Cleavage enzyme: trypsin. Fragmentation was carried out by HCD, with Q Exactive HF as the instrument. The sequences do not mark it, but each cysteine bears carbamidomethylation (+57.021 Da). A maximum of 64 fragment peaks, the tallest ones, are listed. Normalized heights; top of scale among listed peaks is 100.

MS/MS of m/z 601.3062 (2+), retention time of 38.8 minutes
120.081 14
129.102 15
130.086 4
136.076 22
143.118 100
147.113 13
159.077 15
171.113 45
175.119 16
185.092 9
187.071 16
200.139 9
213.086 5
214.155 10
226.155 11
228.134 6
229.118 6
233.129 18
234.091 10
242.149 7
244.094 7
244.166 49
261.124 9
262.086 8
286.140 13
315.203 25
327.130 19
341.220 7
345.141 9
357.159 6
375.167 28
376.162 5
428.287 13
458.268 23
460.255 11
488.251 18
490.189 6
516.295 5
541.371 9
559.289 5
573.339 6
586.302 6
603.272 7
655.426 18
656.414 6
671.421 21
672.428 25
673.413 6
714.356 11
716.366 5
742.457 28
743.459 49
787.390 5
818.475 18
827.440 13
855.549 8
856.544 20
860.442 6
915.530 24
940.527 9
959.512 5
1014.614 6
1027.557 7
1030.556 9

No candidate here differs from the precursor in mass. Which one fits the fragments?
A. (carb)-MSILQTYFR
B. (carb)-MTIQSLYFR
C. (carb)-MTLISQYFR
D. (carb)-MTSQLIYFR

Answer: A ((carb)-MSILQTYFR). How many b and y ions does each candidate match? 9 for A, 2 for B, 2 for C and 2 for D.

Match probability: 0.85
Peak annotations:
375.167: b3
136.076: imm(Y)
488.251: b4
175.119: y1
120.081: imm(F)
827.440: y6
714.356: y5
460.255: a4
234.091: a2
940.527: y7
262.086: b2
1027.557: y8
586.302: y4
357.159: b3-H2O